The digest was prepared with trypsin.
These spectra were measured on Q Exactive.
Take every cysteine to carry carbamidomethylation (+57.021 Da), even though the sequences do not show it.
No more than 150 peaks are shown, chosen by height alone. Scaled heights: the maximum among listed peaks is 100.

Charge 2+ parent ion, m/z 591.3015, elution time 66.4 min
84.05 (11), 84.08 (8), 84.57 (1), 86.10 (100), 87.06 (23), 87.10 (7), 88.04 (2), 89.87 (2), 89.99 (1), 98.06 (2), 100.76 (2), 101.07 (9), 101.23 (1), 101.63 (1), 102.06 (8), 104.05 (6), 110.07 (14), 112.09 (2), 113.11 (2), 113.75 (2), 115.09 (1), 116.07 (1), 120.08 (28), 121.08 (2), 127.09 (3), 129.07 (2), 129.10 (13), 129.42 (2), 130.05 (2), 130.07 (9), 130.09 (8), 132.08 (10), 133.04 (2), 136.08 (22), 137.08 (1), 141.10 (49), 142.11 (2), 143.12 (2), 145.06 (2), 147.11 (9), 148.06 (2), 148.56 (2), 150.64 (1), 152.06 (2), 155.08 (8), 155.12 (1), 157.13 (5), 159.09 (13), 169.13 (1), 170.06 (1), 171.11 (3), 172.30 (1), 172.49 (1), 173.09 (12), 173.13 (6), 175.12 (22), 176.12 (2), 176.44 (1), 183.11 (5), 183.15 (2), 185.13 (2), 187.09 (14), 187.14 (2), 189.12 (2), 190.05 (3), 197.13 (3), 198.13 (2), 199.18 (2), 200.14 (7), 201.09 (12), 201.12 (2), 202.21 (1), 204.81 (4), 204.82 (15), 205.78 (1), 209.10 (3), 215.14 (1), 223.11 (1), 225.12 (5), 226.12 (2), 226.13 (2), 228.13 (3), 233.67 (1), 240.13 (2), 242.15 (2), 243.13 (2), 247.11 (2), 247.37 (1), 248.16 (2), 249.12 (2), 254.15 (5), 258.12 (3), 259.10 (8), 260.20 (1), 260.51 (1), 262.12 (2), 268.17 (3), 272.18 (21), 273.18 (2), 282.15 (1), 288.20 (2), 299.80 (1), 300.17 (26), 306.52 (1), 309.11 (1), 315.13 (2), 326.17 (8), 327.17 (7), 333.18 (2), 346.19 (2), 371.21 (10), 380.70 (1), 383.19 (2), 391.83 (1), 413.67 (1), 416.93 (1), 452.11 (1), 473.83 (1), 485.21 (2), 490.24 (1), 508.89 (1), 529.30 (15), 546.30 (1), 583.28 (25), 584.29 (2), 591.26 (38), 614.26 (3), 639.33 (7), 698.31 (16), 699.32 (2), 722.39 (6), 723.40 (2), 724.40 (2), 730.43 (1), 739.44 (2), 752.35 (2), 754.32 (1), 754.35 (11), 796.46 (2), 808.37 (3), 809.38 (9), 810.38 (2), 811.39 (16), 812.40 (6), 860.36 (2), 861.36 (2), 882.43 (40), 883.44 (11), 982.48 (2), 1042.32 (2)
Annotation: 175.12: y1 +R, 583.28: y5, 698.31: y6 +D, 811.39: y7 +I, 882.43: y8 +A, 300.17: b2 +LW, 371.21: b3 +A, 272.18: a2, 86.10: imm L/I, 88.04: imm D, 112.09: imm R-NH3, 136.08: imm Y, 159.09: imm W, 87.10: imm L/I M+1, 137.08: imm Y M+1, 176.12: y1 M+1, 273.18: a2 M+1, 584.29: y5 M+1, 699.32: y6 M+1, 812.40: y7 M+1, 883.44: y8 M+1
Potential peptides:
  LWAIDGSTYR: 95%
Mods: none; Molecular formula: C54H80N14O16; Calculated monoisotopic mass: 1180.5877 Da; Bond coverage: 5 of 9; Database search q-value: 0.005; Precursor neutral mass: 1180.588 Da